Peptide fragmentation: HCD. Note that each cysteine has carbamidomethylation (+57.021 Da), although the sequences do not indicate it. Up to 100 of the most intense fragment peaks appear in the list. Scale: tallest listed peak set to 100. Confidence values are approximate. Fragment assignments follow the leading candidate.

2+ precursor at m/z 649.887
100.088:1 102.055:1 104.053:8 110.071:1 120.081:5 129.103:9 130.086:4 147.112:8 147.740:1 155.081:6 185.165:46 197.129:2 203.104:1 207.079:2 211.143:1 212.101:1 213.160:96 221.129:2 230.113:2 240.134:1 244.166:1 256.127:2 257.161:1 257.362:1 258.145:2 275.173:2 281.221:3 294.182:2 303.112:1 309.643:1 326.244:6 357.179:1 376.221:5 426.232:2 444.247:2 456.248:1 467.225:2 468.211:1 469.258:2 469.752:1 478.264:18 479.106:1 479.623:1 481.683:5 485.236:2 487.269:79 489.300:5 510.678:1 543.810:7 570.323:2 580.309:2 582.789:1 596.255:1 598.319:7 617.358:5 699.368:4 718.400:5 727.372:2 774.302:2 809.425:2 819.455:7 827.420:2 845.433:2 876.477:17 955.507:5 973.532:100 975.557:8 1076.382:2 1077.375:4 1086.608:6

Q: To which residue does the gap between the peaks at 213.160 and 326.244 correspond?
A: The gap is 113.084, which matches leucine or isoleucine (L/I), residue mass 113.084.

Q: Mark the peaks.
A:
129.103 → y1-H2O
130.086 → y1-NH3
147.112 → y1
155.081 → internal PG
185.165 → a2
203.104 → internal TT
211.143 → internal IP
212.101 → internal TQ-H2O
213.160 → b2
230.113 → internal TQ
256.127 → internal PGT
257.161 → y2-H2O
258.145 → y2-NH3
275.173 → y2
326.244 → b3
357.179 → internal PGTT
376.221 → y3
444.247 → internal TTQL
478.264 → y9-H2O^2
485.236 → internal PGTTQ
487.269 → y9^2
489.300 → y4
543.810 → y10^2
598.319 → internal PGTTQL
617.358 → y5
718.400 → y6
819.455 → y7
876.477 → y8
955.507 → y9-H2O
973.532 → y9
1086.608 → y10

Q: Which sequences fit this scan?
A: VLIPGTTQLTQK (prob. 99%)